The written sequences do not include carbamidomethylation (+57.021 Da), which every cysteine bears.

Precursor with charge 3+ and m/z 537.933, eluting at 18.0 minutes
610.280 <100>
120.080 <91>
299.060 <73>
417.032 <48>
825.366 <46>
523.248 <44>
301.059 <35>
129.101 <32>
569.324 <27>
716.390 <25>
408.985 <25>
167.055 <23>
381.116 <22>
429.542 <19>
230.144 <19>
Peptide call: VRQNAFAGSASSSSSR
How sure: 90%
Could also be: n/a
PTMs: none
Theoretical neutral mass: 1610.7761 Da
Intensity explained: 53%
Protein: Uncharacterized protein (TGGT1_230940, S7V277)
Position in protein: 24-39
Taxon: Toxoplasma gondii
Observed mass: 1610.777 Da
Ion assignments: 120.08: b2-NH3++, 523.25: y5, 569.32: b5, 610.28: y6, 716.39: b6, 825.37: y9

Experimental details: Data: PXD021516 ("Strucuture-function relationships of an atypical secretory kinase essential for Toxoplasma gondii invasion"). Sample origin: Toxoplasma gondii GT1. The proteins underwent trypsin digestion. Data acquired on Q Exactive Plus.